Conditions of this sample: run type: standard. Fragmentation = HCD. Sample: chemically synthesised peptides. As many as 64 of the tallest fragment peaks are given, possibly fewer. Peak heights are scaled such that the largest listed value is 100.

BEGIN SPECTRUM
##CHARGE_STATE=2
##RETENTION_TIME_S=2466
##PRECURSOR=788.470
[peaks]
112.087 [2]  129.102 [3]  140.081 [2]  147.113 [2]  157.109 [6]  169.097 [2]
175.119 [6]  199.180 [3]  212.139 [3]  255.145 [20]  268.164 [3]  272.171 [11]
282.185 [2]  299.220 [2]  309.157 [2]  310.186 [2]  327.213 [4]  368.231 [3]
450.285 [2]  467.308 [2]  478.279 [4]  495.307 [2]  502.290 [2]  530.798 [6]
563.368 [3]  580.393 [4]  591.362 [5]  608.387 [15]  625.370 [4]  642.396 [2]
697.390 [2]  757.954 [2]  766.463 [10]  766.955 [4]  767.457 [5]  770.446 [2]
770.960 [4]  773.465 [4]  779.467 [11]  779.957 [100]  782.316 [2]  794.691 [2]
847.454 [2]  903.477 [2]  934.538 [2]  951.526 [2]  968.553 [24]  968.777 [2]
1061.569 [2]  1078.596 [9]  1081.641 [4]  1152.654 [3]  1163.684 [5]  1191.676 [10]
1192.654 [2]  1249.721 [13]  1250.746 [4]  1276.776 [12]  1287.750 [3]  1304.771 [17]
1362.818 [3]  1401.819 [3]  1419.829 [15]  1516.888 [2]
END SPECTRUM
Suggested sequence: RGLPALPTQSGLLPR, probability 0.99
Modifications: none; Calculated mass: 1574.9257 Da; Explained intensity: 83%; Observed mass: 1574.925 Da; Order taken from the database: P7-T8, S10-G11
What each peak is: 112.087 -> immonium R-NH3; 157.109 -> y_1-H2O; 169.097 -> internal PA; 175.119 -> y_1; 255.145 -> y_2-NH3; 268.164 -> internal GLP; 272.171 -> y_2; 299.220 -> a_3; 310.186 -> b_3-NH3; 327.213 -> b_3; 368.231 -> y_3-NH3; 467.308 -> a_5; 478.279 -> b_5-NH3; 495.307 -> b_5; 502.290 -> b_10-H2O++; 530.798 -> b_11-H2O++; 580.393 -> a_6; 591.362 -> b_6-NH3; 608.387 -> b_6; 625.370 -> y_12++; 642.396 -> y_6; 770.446 -> y_7; 779.467 -> parent-H2O++; 779.957 -> parent-NH3++; 934.538 -> b_9; 951.526 -> y_9-NH3; 968.553 -> y_9; 1061.569 -> b_11-NH3; 1078.596 -> b_11; 1081.641 -> y_10; 1152.654 -> y_11; 1163.684 -> a_12; 1191.676 -> b_12; 1249.721 -> y_12; 1276.776 -> a_13; 1287.750 -> b_13-NH3; 1304.771 -> b_13; 1362.818 -> y_13; 1401.819 -> b_14; 1419.829 -> y_14